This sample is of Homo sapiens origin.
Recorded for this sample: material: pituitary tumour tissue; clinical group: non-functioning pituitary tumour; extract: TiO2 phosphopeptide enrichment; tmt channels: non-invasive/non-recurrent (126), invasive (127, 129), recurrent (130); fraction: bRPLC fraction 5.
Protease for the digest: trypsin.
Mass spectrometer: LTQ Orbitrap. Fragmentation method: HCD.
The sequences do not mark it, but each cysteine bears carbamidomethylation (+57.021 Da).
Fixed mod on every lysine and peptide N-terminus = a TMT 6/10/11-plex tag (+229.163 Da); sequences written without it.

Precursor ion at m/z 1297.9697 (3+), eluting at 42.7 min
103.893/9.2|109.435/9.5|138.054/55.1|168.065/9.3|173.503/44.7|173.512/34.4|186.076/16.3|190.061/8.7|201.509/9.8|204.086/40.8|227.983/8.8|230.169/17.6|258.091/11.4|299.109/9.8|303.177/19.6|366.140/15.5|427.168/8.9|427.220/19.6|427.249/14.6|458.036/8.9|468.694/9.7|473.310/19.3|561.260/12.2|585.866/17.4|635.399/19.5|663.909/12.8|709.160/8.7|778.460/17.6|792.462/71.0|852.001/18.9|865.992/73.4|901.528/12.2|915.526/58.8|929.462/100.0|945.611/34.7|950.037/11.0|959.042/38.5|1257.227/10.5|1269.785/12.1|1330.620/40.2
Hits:
* SATVKPGAVGAGEFVSPCESGDNTGEPSALEEQR, probability 90%
Monoisotopic mass: 3890.8998 Da
Mass error: -3.2 ppm
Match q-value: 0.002
Protein match: TP53-binding protein 1 (TP53BP1, Q12888)
Protein positions: 1686-1719
Order not shown by the fragments: S1-K5, P6-A8, A11-E13, P17-D22, N23-E26, P27-L30, Q33-R34
What each peak is:
y8: 929.46
b14(2+): 865.99
b13(2+): 792.46
b15(2+): 915.53
y12: 1330.62
b16(2+): 959.04
b5: 945.61
y2: 303.18
b9(2+): 635.40
b5(2+): 473.31
tag ion: 230.17
b8(2+): 585.87
b10(2+): 663.91
y4: 561.26
b9: 1269.79
internal PC: 258.09
b16-H2O(2+): 950.04